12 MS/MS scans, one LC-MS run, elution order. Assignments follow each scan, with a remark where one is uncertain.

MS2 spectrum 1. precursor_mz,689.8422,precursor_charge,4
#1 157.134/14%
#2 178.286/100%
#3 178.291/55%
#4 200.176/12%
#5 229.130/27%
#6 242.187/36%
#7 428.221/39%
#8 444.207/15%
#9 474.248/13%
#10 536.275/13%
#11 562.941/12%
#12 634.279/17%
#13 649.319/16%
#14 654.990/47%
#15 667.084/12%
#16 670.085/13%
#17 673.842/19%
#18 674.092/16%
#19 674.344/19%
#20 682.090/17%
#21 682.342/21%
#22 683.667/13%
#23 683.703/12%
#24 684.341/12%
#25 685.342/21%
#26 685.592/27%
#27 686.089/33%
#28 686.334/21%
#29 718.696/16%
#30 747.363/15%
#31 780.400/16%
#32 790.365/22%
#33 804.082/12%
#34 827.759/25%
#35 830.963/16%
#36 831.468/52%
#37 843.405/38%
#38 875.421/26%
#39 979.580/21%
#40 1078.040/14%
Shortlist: unidentified

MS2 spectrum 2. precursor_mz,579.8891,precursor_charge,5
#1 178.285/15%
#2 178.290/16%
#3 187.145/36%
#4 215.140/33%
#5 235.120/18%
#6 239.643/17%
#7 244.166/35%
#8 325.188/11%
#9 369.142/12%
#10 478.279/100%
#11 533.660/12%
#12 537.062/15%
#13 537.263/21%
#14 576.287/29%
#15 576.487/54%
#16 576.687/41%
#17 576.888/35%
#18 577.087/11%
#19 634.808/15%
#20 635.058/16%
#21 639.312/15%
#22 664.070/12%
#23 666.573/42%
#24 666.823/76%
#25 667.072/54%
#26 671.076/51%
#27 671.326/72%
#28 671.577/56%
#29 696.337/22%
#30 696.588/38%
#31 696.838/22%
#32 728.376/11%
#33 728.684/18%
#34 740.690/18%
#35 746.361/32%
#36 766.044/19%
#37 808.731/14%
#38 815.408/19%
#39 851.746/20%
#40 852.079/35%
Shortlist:
  LTQEQLDNFRQEVHGN(deam)GLSSYPHPK	tentative
  LTQEQLDN(deam)FRQEVHGNGLSSYPHPK	speculative
  LTQEQ(deam)LDNFRQEVHGNGLSSYPHPK	speculative
  LTQEQLDNFRQ(deam)EVHGNGLSSYPHPK	speculative
Assigned peaks (best match):
#1 178.285/15% "unassigned"
#2 178.290/16% "unassigned"
#3 187.145/36% "a2+"
#4 215.140/33% "b2+"
#5 235.120/18% "unassigned"
#6 239.643/17% "y4++"
#7 244.166/35% "y2+"
#8 325.188/11% "b3-H2O+"
#9 369.142/12% "unassigned"
#10 478.279/100% "y4+"
#11 533.660/12% "unassigned"
#12 537.062/15% "y23^5"
#13 537.263/21% "y23^5 M+1"
#14 576.287/29% "precursor-H2O^5"
#15 576.487/54% "precursor-NH3^5"
#16 576.687/41% "precursor-NH3^5 M+1"
#17 576.888/35% "precursor-NH3^5 M+2"
#18 577.087/11% "precursor-NH3^5 M+3"
#19 634.808/15% "unassigned"
#20 635.058/16% "unassigned"
#21 639.312/15% "unassigned"
#22 664.070/12% "unassigned"
#23 666.573/42% "unassigned"
#24 666.823/76% "unassigned"
#25 667.072/54% "unassigned"
#26 671.076/51% "unassigned"
#27 671.326/72% "unassigned"
#28 671.577/56% "unassigned"
#29 696.337/22% "unassigned"
#30 696.588/38% "unassigned"
#31 696.838/22% "unassigned"
#32 728.376/11% "y6+"
#33 728.684/18% "unassigned"
#34 740.690/18% "unassigned"
#35 746.361/32% "unassigned"
#36 766.044/19% "y20+++"
#37 808.731/14% "y21+++"
#38 815.408/19% "y7+"
#39 851.746/20% "y22+++"
#40 852.079/35% "y22+++ M+1"

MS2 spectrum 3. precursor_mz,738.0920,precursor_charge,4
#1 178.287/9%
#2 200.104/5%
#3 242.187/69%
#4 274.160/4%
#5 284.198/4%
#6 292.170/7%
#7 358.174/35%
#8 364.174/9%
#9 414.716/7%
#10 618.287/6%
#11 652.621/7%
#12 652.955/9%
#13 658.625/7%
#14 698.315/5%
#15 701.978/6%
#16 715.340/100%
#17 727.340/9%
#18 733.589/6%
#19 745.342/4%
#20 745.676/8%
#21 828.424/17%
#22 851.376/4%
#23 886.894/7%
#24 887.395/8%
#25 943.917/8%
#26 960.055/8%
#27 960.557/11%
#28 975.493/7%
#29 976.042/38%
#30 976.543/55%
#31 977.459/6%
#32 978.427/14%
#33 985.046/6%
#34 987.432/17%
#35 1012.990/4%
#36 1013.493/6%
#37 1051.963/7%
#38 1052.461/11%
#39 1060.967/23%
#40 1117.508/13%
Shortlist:
  GAAMGC(cam)SNPHPHGQIWANSFLPNEAER selected as M+1	good
Monoisotopic mass: 2947.3242 Da
Intensity explained: 54%
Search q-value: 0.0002
Residues the ladder does not order: G1-A3, M4-W16, N23-R27
Assigned peaks:
#1 178.287/9% "unassigned"
#2 200.104/5% "b3+"
#3 242.187/69% "unassigned"
#4 274.160/4% "unassigned"
#5 284.198/4% "unassigned"
#6 292.170/7% "unassigned"
#7 358.174/35% "y6++"
#8 364.174/9% "unassigned"
#9 414.716/7% "y7++"
#10 618.287/6% "y5+"
#11 652.621/7% "unassigned"
#12 652.955/9% "unassigned"
#13 658.625/7% "b19+++"
#14 698.315/5% "y6-NH3+"
#15 701.978/6% "unassigned"
#16 715.340/100% "y6+"
#17 727.340/9% "unassigned"
#18 733.589/6% "precursor-NH3++++"
#19 745.342/4% "b21+++"
#20 745.676/8% "b21+++ M+1"
#21 828.424/17% "y7+"
#22 851.376/4% "b16++"
#23 886.894/7% "b17++"
#24 887.395/8% "b17++ M+1"
#25 943.917/8% "b18++"
#26 960.055/8% "unassigned"
#27 960.557/11% "unassigned"
#28 975.493/7% "y8+"
#29 976.042/38% "unassigned"
#30 976.543/55% "unassigned"
#31 977.459/6% "unassigned"
#32 978.427/14% "b19-H2O++"
#33 985.046/6% "unassigned"
#34 987.432/17% "b19++"
#35 1012.990/4% "unassigned"
#36 1013.493/6% "unassigned"
#37 1051.963/7% "b20-H2O++"
#38 1052.461/11% "b20-NH3++"
#39 1060.967/23% "b20++"
#40 1117.508/13% "b21++"

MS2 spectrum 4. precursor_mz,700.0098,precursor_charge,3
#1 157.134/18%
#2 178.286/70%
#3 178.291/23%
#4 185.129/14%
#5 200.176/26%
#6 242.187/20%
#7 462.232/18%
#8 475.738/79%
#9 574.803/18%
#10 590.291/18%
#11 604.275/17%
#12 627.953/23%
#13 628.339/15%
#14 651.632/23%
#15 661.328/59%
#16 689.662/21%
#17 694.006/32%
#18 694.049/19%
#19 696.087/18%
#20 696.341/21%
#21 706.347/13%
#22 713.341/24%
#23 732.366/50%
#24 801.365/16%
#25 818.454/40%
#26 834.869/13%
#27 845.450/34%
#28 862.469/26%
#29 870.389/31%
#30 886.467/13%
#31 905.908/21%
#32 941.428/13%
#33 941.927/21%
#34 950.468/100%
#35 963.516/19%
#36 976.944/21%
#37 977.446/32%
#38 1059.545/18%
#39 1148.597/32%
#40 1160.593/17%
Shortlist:
  MNE(-h2o)LM(ox)ALHTGQSLEQIER	speculative
  M(ox)NE(-h2o)LMALHTGQSLEQIER	speculative
Assigned peaks (best match):
#1 157.134/18% "unassigned"
#2 178.286/70% "unassigned"
#3 178.291/23% "unassigned"
#4 185.129/14% "unassigned"
#5 200.176/26% "unassigned"
#6 242.187/20% "unassigned"
#7 462.232/18% "unassigned"
#8 475.738/79% "unassigned"
#9 574.803/18% "unassigned"
#10 590.291/18% "unassigned"
#11 604.275/17% "b11-NH3++"
#12 627.953/23% "unassigned"
#13 628.339/15% "unassigned"
#14 651.632/23% "unassigned"
#15 661.328/59% "unassigned"
#16 689.662/21% "unassigned"
#17 694.006/32% "precursor-H2O+++"
#18 694.049/19% "unassigned"
#19 696.087/18% "unassigned"
#20 696.341/21% "unassigned"
#21 706.347/13% "unassigned"
#22 713.341/24% "unassigned"
#23 732.366/50% "unassigned"
#24 801.365/16% "b7+"
#25 818.454/40% "unassigned"
#26 834.869/13% "unassigned"
#27 845.450/34% "unassigned"
#28 862.469/26% "unassigned"
#29 870.389/31% "unassigned"
#30 886.467/13% "unassigned"
#31 905.908/21% "unassigned"
#32 941.428/13% "unassigned"
#33 941.927/21% "unassigned"
#34 950.468/100% "unassigned"
#35 963.516/19% "unassigned"
#36 976.944/21% "unassigned"
#37 977.446/32% "unassigned"
#38 1059.545/18% "y9+"
#39 1148.597/32% "unassigned"
#40 1160.593/17% "y10+"

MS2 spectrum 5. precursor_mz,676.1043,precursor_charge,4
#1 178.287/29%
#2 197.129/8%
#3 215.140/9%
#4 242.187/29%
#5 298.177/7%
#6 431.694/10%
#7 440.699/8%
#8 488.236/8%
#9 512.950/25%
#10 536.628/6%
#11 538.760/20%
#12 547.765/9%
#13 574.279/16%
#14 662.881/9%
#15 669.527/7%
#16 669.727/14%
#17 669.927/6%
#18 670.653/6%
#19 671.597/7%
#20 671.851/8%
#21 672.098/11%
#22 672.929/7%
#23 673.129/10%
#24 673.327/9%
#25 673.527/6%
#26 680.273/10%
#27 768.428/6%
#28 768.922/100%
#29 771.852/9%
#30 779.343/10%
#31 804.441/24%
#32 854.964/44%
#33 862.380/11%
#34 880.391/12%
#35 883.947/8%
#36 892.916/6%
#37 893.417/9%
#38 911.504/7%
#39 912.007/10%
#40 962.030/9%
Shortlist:
  M(ox)FQQEVTITAPN(deam)GLHTRPAAQFVK	good
Monoisotopic mass: 2700.3694 Da
Precursor error: +6.9 ppm
Intensity explained: 57%
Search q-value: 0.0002
Residues the ladder does not order: M1-E5, P11-N12, G13-Q21, F22-K24
Assigned peaks:
#1 178.287/29% "unassigned"
#2 197.129/8% "y3++"
#3 215.140/9% "int. TI"
#4 242.187/29% "unassigned"
#5 298.177/7% "unassigned"
#6 431.694/10% "unassigned"
#7 440.699/8% "unassigned"
#8 488.236/8% "unassigned"
#9 512.950/25% "y14+++"
#10 536.628/6% "y15+++"
#11 538.760/20% "unassigned"
#12 547.765/9% "unassigned"
#13 574.279/16% "unassigned"
#14 662.881/9% "y12++"
#15 669.527/7% "unassigned"
#16 669.727/14% "unassigned"
#17 669.927/6% "unassigned"
#18 670.653/6% "unassigned"
#19 671.597/7% "precursor-H2O++++"
#20 671.851/8% "precursor-NH3++++"
#21 672.098/11% "precursor-NH3++++ M+1"
#22 672.929/7% "unassigned"
#23 673.129/10% "unassigned"
#24 673.327/9% "unassigned"
#25 673.527/6% "unassigned"
#26 680.273/10% "b5+"
#27 768.428/6% "unassigned"
#28 768.922/100% "y14++"
#29 771.852/9% "unassigned"
#30 779.343/10% "b6+"
#31 804.441/24% "y15++"
#32 854.964/44% "y16++"
#33 862.380/11% "b7-H2O+"
#34 880.391/12% "b7+"
#35 883.947/8% "unassigned"
#36 892.916/6% "unassigned"
#37 893.417/9% "unassigned"
#38 911.504/7% "y17++"
#39 912.007/10% "y17++ M+1"
#40 962.030/9% "y18++"

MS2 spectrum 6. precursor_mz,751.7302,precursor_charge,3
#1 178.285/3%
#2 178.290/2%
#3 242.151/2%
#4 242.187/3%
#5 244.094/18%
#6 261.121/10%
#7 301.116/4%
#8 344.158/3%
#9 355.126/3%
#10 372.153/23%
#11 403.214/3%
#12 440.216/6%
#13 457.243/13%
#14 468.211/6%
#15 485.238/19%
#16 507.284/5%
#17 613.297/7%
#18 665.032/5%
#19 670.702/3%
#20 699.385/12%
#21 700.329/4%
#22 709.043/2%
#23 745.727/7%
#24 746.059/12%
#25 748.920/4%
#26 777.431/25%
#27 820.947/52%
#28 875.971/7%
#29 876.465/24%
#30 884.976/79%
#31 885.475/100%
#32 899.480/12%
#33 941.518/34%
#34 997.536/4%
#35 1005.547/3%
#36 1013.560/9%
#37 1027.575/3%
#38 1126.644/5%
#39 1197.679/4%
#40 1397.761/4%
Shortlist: not identified

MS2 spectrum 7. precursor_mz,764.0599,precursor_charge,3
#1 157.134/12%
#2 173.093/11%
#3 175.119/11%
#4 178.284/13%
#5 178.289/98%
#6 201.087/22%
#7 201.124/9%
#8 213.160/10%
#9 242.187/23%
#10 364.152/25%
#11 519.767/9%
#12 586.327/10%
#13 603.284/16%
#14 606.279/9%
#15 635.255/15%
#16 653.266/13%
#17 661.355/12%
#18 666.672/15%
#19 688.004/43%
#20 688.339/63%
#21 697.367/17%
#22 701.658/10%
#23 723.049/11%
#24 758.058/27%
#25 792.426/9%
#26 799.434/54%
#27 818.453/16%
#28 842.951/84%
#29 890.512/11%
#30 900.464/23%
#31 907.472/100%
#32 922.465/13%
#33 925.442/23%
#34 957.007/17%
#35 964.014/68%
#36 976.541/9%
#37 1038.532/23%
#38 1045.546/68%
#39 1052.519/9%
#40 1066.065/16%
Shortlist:
  AEYLESPTIDE(me)REQEVLVR	speculative
  AEYLESPTIDERE(me)QEVLVR	speculative
  AEYLESPTIDEREQE(me)VLVR	speculative
  AEYLESPTIDER(me)EQEVLVR	speculative
Assigned peaks (best match):
#1 157.134/12% "unassigned"
#2 173.093/11% "a2+"
#3 175.119/11% "y1+"
#4 178.284/13% "unassigned"
#5 178.289/98% "unassigned"
#6 201.087/22% "b2+"
#7 201.124/9% "unassigned"
#8 213.160/10% "int. VL"
#9 242.187/23% "unassigned"
#10 364.152/25% "b3+"
#11 519.767/9% "unassigned"
#12 586.327/10% "y9++"
#13 603.284/16% "unassigned"
#14 606.279/9% "b5+"
#15 635.255/15% "unassigned"
#16 653.266/13% "unassigned"
#17 661.355/12% "unassigned"
#18 666.672/15% "unassigned"
#19 688.004/43% "unassigned"
#20 688.339/63% "unassigned"
#21 697.367/17% "y17+++"
#22 701.658/10% "unassigned"
#23 723.049/11% "unassigned"
#24 758.058/27% "precursor-H2O+++"
#25 792.426/9% "unassigned"
#26 799.434/54% "y13++"
#27 818.453/16% "unassigned"
#28 842.951/84% "y14++"
#29 890.512/11% "unassigned"
#30 900.464/23% "unassigned"
#31 907.472/100% "y15++"
#32 922.465/13% "unassigned"
#33 925.442/23% "unassigned"
#34 957.007/17% "unassigned"
#35 964.014/68% "y16++"
#36 976.541/9% "unassigned"
#37 1038.532/23% "unassigned"
#38 1045.546/68% "y17++"
#39 1052.519/9% "unassigned"
#40 1066.065/16% "unassigned"

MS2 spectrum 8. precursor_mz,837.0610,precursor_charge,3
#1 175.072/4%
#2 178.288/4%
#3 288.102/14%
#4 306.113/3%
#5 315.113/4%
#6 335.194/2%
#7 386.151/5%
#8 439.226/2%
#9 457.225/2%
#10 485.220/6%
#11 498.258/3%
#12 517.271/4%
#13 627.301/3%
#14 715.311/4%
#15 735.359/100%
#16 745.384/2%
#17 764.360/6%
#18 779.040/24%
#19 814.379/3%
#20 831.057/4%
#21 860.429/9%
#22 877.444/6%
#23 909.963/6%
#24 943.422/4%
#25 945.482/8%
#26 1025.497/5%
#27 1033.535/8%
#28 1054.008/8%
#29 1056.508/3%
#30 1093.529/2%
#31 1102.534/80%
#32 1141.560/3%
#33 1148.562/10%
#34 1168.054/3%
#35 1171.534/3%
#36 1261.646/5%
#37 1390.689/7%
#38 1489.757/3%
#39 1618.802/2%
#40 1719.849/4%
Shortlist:
  SSMPGC(cam)AVTEVEIDGVLHEYSTK	firm
Monoisotopic mass: 2508.1512 Da
Precursor error: +4.0 ppm
Intensity explained: 93%
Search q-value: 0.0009
Peptide ends: one end was not made by the enzyme
Residues the ladder does not order: G15-V16, S21-K23
Assigned peaks:
#1 175.072/4% "b2+"
#2 178.288/4% "unassigned"
#3 288.102/14% "b3-H2O+"
#4 306.113/3% "b3+"
#5 315.113/4% "int. PGC(cam)"
#6 335.194/2% "y3+"
#7 386.151/5% "int. PGC(cam)A"
#8 439.226/2% "y7++"
#9 457.225/2% "unassigned"
#10 485.220/6% "int. PGC(cam)AV"
#11 498.258/3% "y4+"
#12 517.271/4% "y9++"
#13 627.301/3% "y5+"
#14 715.311/4% "unassigned"
#15 735.359/100% "y20+++"
#16 745.384/2% "y13++"
#17 764.360/6% "y6+"
#18 779.040/24% "y21+++"
#19 814.379/3% "unassigned"
#20 831.057/4% "precursor-H2O+++"
#21 860.429/9% "y15++"
#22 877.444/6% "y7+"
#23 909.963/6% "y16++"
#24 943.422/4% "unassigned"
#25 945.482/8% "y17++"
#26 1025.497/5% "y18++"
#27 1033.535/8% "y9+"
#28 1054.008/8% "y19++"
#29 1056.508/3% "unassigned"
#30 1093.529/2% "y20-H2O++"
#31 1102.534/80% "y20++"
#32 1141.560/3% "unassigned"
#33 1148.562/10% "y10+"
#34 1168.054/3% "y21++"
#35 1171.534/3% "unassigned"
#36 1261.646/5% "y11+"
#37 1390.689/7% "y12+"
#38 1489.757/3% "y13+"
#39 1618.802/2% "y14+"
#40 1719.849/4% "y15+"

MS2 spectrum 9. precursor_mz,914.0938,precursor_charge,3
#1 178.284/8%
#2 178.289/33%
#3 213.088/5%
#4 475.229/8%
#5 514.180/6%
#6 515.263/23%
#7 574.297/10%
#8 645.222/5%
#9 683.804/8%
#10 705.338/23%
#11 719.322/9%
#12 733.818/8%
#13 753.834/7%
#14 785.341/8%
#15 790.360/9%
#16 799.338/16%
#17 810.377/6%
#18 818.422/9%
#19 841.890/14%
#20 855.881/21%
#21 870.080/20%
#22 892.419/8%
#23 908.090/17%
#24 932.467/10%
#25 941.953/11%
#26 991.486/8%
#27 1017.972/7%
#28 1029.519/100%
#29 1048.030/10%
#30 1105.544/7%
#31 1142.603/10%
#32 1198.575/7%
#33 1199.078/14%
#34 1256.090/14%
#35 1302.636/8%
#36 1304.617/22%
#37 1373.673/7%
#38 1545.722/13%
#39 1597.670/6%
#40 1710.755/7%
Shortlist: unknown

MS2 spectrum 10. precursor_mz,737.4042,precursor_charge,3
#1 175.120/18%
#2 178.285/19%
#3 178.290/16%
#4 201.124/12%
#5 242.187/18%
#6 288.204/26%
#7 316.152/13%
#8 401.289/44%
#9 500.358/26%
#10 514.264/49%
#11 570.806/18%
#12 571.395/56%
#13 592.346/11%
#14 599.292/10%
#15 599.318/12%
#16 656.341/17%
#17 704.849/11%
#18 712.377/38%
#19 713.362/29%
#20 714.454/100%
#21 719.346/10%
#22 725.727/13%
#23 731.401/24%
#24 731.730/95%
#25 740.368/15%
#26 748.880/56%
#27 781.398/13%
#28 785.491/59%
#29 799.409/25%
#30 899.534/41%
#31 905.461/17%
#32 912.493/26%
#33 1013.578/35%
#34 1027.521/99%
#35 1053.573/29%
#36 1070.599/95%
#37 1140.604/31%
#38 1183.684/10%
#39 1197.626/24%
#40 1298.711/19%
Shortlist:
  VNRDNISLDLGNNAE(me)AVILR	good
Monoisotopic mass: 2209.1815 Da
Precursor error: +4.2 ppm
Intensity explained: 94%
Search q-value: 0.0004
Residues the ladder does not order: V1-N5
Assigned peaks:
#1 175.120/18% "y1+"
#2 178.285/19% "unassigned"
#3 178.290/16% "unassigned"
#4 201.124/12% "int. IS"
#5 242.187/18% "unassigned"
#6 288.204/26% "y2+"
#7 316.152/13% "int. SLD"
#8 401.289/44% "y3+"
#9 500.358/26% "y4+"
#10 514.264/49% "b9++"
#11 570.806/18% "b10++"
#12 571.395/56% "y5+"
#13 592.346/11% "y11++"
#14 599.292/10% "b5+"
#15 599.318/12% "b11++"
#16 656.341/17% "b12++"
#17 704.849/11% "b13-NH3++"
#18 712.377/38% "b6+"
#19 713.362/29% "b13++"
#20 714.454/100% "y6+"
#21 719.346/10% "unassigned"
#22 725.727/13% "unassigned"
#23 731.401/24% "precursor-H2O+++"
#24 731.730/95% "precursor-NH3+++"
#25 740.368/15% "b14-NH3++"
#26 748.880/56% "b14++"
#27 781.398/13% "b7-H2O+"
#28 785.491/59% "y7+"
#29 799.409/25% "b7+"
#30 899.534/41% "y8+"
#31 905.461/17% "b17++"
#32 912.493/26% "b8+"
#33 1013.578/35% "y9+"
#34 1027.521/99% "b9+"
#35 1053.573/29% "y10-NH3+"
#36 1070.599/95% "y10+"
#37 1140.604/31% "b10+"
#38 1183.684/10% "y11+"
#39 1197.626/24% "b11+"
#40 1298.711/19% "y12+"

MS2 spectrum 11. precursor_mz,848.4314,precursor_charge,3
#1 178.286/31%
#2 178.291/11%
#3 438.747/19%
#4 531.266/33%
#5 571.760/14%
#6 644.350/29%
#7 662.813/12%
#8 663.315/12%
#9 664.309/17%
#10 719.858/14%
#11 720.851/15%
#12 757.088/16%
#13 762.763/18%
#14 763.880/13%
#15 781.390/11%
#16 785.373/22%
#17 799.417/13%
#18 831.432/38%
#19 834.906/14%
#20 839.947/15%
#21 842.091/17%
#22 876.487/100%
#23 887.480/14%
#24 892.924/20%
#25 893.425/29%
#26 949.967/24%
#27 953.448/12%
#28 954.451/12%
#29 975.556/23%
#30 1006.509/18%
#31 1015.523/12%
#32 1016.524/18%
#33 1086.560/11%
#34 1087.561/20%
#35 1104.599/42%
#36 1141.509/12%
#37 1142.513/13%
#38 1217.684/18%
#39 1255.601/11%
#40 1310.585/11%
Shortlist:
  RGAPQDAEQMGISLAEELLNNGAR selected as M+3	good
Monoisotopic mass: 2539.2449 Da
Intensity explained: 24%
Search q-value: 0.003
Residues the ladder does not order: R1-Q9, M10-G11, I12-L14, E16-L18, N20-R24
Assigned peaks:
#1 178.286/31% "unassigned"
#2 178.291/11% "unassigned"
#3 438.747/19% "unassigned"
#4 531.266/33% "y5+"
#5 571.760/14% "unassigned"
#6 644.350/29% "y6+"
#7 662.813/12% "unassigned"
#8 663.315/12% "unassigned"
#9 664.309/17% "unassigned"
#10 719.858/14% "unassigned"
#11 720.851/15% "unassigned"
#12 757.088/16% "unassigned"
#13 762.763/18% "unassigned"
#14 763.880/13% "unassigned"
#15 781.390/11% "unassigned"
#16 785.373/22% "unassigned"
#17 799.417/13% "unassigned"
#18 831.432/38% "unassigned"
#19 834.906/14% "unassigned"
#20 839.947/15% "unassigned"
#21 842.091/17% "unassigned"
#22 876.487/100% "unassigned"
#23 887.480/14% "unassigned"
#24 892.924/20% "unassigned"
#25 893.425/29% "unassigned"
#26 949.967/24% "y18-NH3++"
#27 953.448/12% "b9+"
#28 954.451/12% "b9+ M+1"
#29 975.556/23% "unassigned"
#30 1006.509/18% "unassigned"
#31 1015.523/12% "y9+"
#32 1016.524/18% "y9+ M+1"
#33 1086.560/11% "y10+"
#34 1087.561/20% "y10+ M+1"
#35 1104.599/42% "unassigned"
#36 1141.509/12% "b11+"
#37 1142.513/13% "b11+ M+1"
#38 1217.684/18% "unassigned"
#39 1255.601/11% "unassigned"
#40 1310.585/11% "unassigned"

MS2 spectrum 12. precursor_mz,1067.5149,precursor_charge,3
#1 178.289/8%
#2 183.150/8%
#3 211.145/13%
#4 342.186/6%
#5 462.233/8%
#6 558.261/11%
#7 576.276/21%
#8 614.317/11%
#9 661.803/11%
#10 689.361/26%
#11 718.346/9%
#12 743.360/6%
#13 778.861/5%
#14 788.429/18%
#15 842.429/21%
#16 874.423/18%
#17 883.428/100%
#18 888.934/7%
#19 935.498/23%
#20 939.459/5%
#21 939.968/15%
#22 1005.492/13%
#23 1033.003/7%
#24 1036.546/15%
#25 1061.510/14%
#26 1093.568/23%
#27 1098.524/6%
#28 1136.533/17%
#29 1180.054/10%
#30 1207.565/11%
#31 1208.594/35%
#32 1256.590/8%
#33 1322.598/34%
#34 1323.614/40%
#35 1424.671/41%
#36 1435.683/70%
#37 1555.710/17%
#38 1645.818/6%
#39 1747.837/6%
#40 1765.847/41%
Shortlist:
  DIKEQEVYMGEIPLMTDN(deam)GTFVINGTER	firm
Monoisotopic mass: 3199.5053 Da
Precursor error: +5.5 ppm
Intensity explained: 97%
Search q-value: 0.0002
Residues the ladder does not order: D1-Q5, G10-E11, P13-L14, G25-R28
Assigned peaks:
#1 178.289/8% "unassigned"
#2 183.150/8% "int. IP-CO"
#3 211.145/13% "int. IP"
#4 342.186/6% "int. PLM"
#5 462.233/8% "y4+"
#6 558.261/11% "y5-H2O+"
#7 576.276/21% "y5+"
#8 614.317/11% "b5+"
#9 661.803/11% "b11++"
#10 689.361/26% "y6+"
#11 718.346/9% "b12++"
#12 743.360/6% "b6+"
#13 778.861/5% "unassigned"
#14 788.429/18% "y7+"
#15 842.429/21% "b7+"
#16 874.423/18% "y16-H2O++"
#17 883.428/100% "y16++"
#18 888.934/7% "b15++"
#19 935.498/23% "y8+"
#20 939.459/5% "b16++"
#21 939.968/15% "y17++"
#22 1005.492/13% "b8+"
#23 1033.003/7% "y19++"
#24 1036.546/15% "y9+"
#25 1061.510/14% "precursor-H2O+++"
#26 1093.568/23% "y10+"
#27 1098.524/6% "y20++"
#28 1136.533/17% "b9+"
#29 1180.054/10% "y21++"
#30 1207.565/11% "unassigned"
#31 1208.594/35% "y11+"
#32 1256.590/8% "b22++"
#33 1322.598/34% "b11+"
#34 1323.614/40% "y12+"
#35 1424.671/41% "y13+"
#36 1435.683/70% "b12+"
#37 1555.710/17% "y14+"
#38 1645.818/6% "b14+"
#39 1747.837/6% "y16-H2O+"
#40 1765.847/41% "y16+"

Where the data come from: Source organism: Escherichia coli. The sample: fraction: peptide SEC fraction 8. The digesting enzyme was trypsin. How were the spectra acquired? On Orbitrap Fusion Lumos, using HCD.